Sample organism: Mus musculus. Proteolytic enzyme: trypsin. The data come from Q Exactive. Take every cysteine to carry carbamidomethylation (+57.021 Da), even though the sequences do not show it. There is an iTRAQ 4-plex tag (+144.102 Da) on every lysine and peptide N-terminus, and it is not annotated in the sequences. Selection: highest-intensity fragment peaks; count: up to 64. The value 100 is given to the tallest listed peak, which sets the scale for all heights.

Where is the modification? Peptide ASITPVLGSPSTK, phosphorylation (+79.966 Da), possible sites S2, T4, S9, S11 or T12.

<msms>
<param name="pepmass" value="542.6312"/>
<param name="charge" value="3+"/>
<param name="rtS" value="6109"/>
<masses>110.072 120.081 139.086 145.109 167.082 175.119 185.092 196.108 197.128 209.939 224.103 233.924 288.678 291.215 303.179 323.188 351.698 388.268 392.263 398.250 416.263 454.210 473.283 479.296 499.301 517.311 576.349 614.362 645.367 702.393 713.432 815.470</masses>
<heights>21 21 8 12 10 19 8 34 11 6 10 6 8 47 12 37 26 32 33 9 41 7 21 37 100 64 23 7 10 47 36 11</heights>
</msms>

It is on S9, making the peptide ASITPVLGS[Phospho]PSTK. The ions y4++ at 288.678, y3 at 479.296 and y4 at 576.349 fit S9 and not S11. The observation of y2 at 392.263, y3 at 479.296 and y4 at 576.349 is consistent with S9 and inconsistent with T12. Evidence: b4 at 517.311, b5 at 614.362 and b6 at 713.432. Fits S9. Does not fit T4.

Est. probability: 99%
Assignments:
145.109 intact tag
167.082 int. PS-H2O
185.092 int. PS
197.128 int. PV
288.678 y4++
291.215 y1
303.179 b2
323.188 y5-H3PO4++
351.698 y6-H3PO4++
388.268 a3
392.263 y2
398.250 b3-H2O
416.263 b3
479.296 y3
499.301 b4-H2O
517.311 b4
576.349 y4
614.362 b5
645.367 y5-H3PO4
702.393 y6-H3PO4
713.432 b6
815.470 y7-H3PO4